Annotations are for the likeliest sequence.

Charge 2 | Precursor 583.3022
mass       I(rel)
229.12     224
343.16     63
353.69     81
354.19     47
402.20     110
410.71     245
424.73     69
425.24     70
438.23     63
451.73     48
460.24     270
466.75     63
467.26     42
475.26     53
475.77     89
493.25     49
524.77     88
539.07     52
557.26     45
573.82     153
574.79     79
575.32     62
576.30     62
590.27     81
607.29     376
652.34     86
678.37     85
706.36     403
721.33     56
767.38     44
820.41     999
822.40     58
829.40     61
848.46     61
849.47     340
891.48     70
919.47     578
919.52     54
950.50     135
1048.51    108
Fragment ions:
y2-H2O 229.12
NVE internal 343.16
b7²⁺ 353.69
b8²⁺ 410.71
b9-NH3²⁺ 451.73
y4 460.24
b5 493.25
b10²⁺ 524.77
prec-NH3²⁺ 574.79
b6-NH3 590.27
b6 607.29
a7 678.37
b7 706.36
b8 820.41
a9 891.48
b9 919.47
b10 1048.51
Peptide call: AHLGNNVNVEV (secure)
Elemental formula: C49H80N16O17; Calculated mass: 1164.5887 Da; Explained intensity: 67%; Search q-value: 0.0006; Protein match: Keratin, type I cytoskeletal 20 (KRT20, A6QQQ9); Residues: 217-227; Taxon: Bos taurus; Cleavage: one end was not made by the enzyme; Residues whose order the peaks leave open: A1-N5

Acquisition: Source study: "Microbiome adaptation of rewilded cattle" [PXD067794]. Source species: Bos taurus. Sample conditions: material: feces; setting: rewilded free-ranging herd, forest and coastal foraging; extract: microbial cell protein, in-gel tryptic digest. For digestion, trypsin was used. MS used: timsTOF Pro.